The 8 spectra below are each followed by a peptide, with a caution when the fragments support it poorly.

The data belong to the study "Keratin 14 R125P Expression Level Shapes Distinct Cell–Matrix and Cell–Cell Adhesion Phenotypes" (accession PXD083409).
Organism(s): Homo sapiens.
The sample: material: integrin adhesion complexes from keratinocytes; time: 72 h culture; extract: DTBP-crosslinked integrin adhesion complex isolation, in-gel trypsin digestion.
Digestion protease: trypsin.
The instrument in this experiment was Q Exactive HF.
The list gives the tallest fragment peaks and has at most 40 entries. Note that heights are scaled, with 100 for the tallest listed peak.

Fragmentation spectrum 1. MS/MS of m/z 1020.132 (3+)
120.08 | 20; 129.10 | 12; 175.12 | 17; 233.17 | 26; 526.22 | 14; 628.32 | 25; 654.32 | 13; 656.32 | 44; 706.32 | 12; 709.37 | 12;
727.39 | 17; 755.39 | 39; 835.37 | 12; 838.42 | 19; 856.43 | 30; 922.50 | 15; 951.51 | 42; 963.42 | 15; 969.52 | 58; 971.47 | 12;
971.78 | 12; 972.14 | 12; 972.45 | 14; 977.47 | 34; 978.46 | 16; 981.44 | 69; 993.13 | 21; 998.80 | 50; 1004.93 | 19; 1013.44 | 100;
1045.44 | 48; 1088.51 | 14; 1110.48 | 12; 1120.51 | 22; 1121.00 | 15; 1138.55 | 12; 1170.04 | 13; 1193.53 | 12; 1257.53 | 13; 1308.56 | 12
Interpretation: FLSNGHVTIPGQQDKDM(+31.99)FQETM(+15.99)EAMR
Reliability: very weak, 25%
Close rivals: FLSNGHVTIPGQQDKDM(+31.99)FQETMEAM(+15.99)R, very weak, 10%
Same sequence; the site is what is uncertain.
Peak annotations (top candidate):
120.08	immonium F
175.12	y1
233.17	a2
526.22	internal PGQQD
628.32	a6
654.32	internal PGQQDK
656.32	b6
727.39	a7
755.39	b7
838.42	b8-H2O
856.43	b8
951.51	b9-H2O
969.52	b9
998.80	p-CH4SO^3+
1013.44	y17-CH4SO^2+
1045.44	y17^2+
1088.51	b19^2+
1193.53	y20-NH3^2+
1257.53	y10-CH4SO

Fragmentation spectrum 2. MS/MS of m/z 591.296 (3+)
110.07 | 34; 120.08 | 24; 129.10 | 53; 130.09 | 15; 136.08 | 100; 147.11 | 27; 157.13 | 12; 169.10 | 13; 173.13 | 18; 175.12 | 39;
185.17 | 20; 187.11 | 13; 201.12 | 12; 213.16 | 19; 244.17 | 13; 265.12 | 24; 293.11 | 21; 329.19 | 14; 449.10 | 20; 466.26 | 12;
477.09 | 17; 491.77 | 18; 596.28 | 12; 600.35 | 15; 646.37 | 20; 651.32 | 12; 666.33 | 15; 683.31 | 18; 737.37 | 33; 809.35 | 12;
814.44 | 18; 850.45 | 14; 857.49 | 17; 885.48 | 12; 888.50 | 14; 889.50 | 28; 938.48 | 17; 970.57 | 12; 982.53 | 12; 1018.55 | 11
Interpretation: (+42.01)-LHSEGDQLLAAEHPGR
Reliability: weak, 40%
Peak annotations:
110.07	immonium H
175.12	y1
329.19	y3
466.26	y4
666.33	y6
737.37	y7
809.35	b7
850.45	y8

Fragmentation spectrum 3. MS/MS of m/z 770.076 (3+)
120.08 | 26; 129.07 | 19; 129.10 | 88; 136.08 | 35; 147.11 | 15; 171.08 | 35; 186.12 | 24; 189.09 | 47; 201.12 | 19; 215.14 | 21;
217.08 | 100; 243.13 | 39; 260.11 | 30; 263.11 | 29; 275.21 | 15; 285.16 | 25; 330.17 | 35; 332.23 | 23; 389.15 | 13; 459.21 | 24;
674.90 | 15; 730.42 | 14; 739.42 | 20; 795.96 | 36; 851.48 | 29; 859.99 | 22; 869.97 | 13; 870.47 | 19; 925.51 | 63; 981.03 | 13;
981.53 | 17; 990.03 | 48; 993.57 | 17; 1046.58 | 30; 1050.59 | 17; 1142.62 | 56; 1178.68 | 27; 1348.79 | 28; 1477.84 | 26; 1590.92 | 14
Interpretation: TDLEMQIEGLKEELAYLK(+57.02)K
Reliability: weak, 40%
Close rivals: TDLEMQIEGLK(+57.02)EELAYLKK, very weak, 30%
Same sequence; the site is what is uncertain.
Peak annotations (top candidate):
129.10	y1-H2O
136.08	immonium Y
147.11	y1
189.09	a2
215.14	internal LE-CO
217.08	b2
243.13	internal LE
260.11	internal MQ
330.17	b3
332.23	y2
389.15	internal EMQ
459.21	b4
674.90	y11^2+
730.42	y12-H2O^2+
739.42	y12^2+
795.96	y13^2+
851.48	y14-NH3^2+
859.99	y14^2+
925.51	y15^2+
981.03	y16-H2O^2+
981.53	y16-NH3^2+
990.03	y16^2+
1046.58	y17^2+
1050.59	y8
1178.68	y9
1348.79	y11
1477.84	y12
1590.92	y13

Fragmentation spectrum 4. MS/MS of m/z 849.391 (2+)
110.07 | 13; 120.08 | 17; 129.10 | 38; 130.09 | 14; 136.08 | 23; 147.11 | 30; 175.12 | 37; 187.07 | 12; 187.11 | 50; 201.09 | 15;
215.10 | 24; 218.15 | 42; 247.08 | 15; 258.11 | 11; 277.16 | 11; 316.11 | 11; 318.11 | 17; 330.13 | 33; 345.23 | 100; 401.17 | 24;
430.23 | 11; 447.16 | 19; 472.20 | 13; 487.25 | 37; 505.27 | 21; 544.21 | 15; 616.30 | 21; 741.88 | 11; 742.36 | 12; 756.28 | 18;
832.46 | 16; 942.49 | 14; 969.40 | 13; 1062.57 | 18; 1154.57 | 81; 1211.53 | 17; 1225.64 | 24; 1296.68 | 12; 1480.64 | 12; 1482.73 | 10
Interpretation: M(+15.99)D(-18.01)AEVPDVNIEGPDAK
Reliability: weak, 55%
Close rivals: M(+15.99)DAE(-18.01)VPDVNIEGPDAK, very weak, 30%
Same sequence; the site is what is uncertain.
Peak annotations (top candidate):
129.10	y1-H2O
130.09	y1-NH3
147.11	y1
218.15	y2
430.23	y4
487.25	y5
544.21	b5
616.30	y6
756.28	b7
942.49	y9
969.40	b9
1154.57	y11
1211.53	b11
1480.64	b14

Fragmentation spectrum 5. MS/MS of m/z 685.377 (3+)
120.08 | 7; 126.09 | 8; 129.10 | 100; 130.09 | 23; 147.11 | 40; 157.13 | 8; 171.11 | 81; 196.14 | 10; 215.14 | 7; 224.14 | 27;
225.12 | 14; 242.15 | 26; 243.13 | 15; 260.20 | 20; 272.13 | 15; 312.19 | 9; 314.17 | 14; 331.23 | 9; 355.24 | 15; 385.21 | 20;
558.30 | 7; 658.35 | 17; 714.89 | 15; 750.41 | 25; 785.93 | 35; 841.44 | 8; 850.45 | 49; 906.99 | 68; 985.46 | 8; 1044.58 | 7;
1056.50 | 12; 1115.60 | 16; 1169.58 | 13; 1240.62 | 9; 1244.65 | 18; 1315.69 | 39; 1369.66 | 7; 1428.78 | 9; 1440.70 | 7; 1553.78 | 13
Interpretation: (+42.01)-AKLEAAIAEAEERGELALK
Reliability: strong, 85%
Calculated mass: 2053.1055 Da
Matched intensity: 76%
Peak annotations:
129.10	y1-H2O
130.09	y1-NH3
147.11	y1
215.14	internal LE-CO
224.14	b2-H2O
225.12	b2-NH3
242.15	b2
243.13	internal LE
260.20	y2
272.13	internal EAA
314.17	internal LEA
331.23	y3
355.24	b3
385.21	internal LEAA
558.30	y10^2+
658.35	y12^2+
714.89	y13^2+
750.41	y14^2+
785.93	y15^2+
841.44	y16-H2O^2+
850.45	y16^2+
906.99	y17^2+
1115.60	y10
1244.65	y11
1315.69	y12
1428.78	y13

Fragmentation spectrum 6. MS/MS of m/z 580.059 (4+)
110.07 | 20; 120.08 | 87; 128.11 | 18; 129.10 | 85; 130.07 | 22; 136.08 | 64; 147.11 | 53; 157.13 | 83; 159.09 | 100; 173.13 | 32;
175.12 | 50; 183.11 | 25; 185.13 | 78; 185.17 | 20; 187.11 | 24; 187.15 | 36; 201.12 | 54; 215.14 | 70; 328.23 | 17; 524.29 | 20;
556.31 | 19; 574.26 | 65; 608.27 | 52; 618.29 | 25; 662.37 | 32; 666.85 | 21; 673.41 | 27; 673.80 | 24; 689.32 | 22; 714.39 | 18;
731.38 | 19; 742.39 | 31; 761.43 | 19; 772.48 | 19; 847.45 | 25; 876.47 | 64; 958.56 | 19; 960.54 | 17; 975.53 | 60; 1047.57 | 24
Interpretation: AKLDGAWLEGDLSLADKDVTAK selected as M+1
Reliability: strong, 90%
Calculated mass: 2315.2009 Da
Matched intensity: 32%
Peak annotations:
129.10	y1-H2O
147.11	y1
159.09	immonium W
183.11	b2-NH3
201.12	y2-NH3
524.29	y10^2+
556.31	b6
666.85	y13^2+
731.38	y14^2+
742.39	b7
847.45	y8
960.54	y9
1047.57	y10

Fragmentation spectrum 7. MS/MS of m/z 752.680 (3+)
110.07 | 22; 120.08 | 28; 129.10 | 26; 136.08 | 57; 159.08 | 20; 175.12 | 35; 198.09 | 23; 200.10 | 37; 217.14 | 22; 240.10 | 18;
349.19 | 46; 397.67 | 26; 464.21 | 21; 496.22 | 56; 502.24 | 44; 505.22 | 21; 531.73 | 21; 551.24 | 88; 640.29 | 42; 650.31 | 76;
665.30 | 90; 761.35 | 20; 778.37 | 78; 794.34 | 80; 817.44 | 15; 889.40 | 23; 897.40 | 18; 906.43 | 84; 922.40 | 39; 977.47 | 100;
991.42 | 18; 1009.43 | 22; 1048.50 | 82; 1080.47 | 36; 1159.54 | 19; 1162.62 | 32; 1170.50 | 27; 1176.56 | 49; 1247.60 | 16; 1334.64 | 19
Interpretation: M(+15.99)LST(-18.01)AYEQSAQAAQQVSDSSR
Reliability: weak, 50%
Close rivals: M(+15.99)LS(-18.01)TAYEQSAQAAQQVSDSSR, very weak, 30%; M(+15.99)LSTAYE(-18.01)QSAQAAQQVSDSSR, very weak, 5%
Same sequence; the site is what is uncertain.
Peak annotations (top candidate):
136.08	immonium Y
159.08	internal SA
175.12	y1
200.10	internal AQ
349.19	y3
464.21	y4
502.24	b5
551.24	y5
650.31	y6
665.30	b6
761.35	y7-NH3
778.37	y7
794.34	b7
889.40	y8-NH3
906.43	y8
922.40	b8
977.47	y9
991.42	b9-H2O
1009.43	b9
1048.50	y10
1080.47	b10
1159.54	y11-NH3
1176.56	y11
1247.60	y12
1334.64	y13

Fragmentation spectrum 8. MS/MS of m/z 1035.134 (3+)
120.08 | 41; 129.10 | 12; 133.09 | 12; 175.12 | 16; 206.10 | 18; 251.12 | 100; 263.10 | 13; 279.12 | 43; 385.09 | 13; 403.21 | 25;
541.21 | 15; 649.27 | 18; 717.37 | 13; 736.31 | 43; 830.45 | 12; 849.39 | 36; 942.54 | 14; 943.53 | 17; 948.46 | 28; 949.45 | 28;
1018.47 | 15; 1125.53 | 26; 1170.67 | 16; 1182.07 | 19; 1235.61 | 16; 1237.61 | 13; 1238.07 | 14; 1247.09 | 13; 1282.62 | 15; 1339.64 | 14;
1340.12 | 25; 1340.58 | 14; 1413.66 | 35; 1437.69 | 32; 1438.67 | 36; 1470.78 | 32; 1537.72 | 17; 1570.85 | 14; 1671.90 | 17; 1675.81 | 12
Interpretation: MFFDAELSQMQ(+0.98)THVSDTSVVLSMDNNR
Reliability: very weak, 20%
Close rivals: MFFDAELSQ(+0.98)MQTHVSDTSVVLSMDNNR, very weak, 15%
Same sequence; the site is what is uncertain.
Peak annotations (top candidate):
120.08	immonium F
175.12	y1
251.12	a2
263.10	internal FD
279.12	b2
403.21	y3
541.21	b4
649.27	y5
736.31	y6
849.39	y7
948.46	y8
1125.53	y20^2+
1182.07	y21^2+
1235.61	y11
1238.07	y22-NH3^2+
1437.69	y13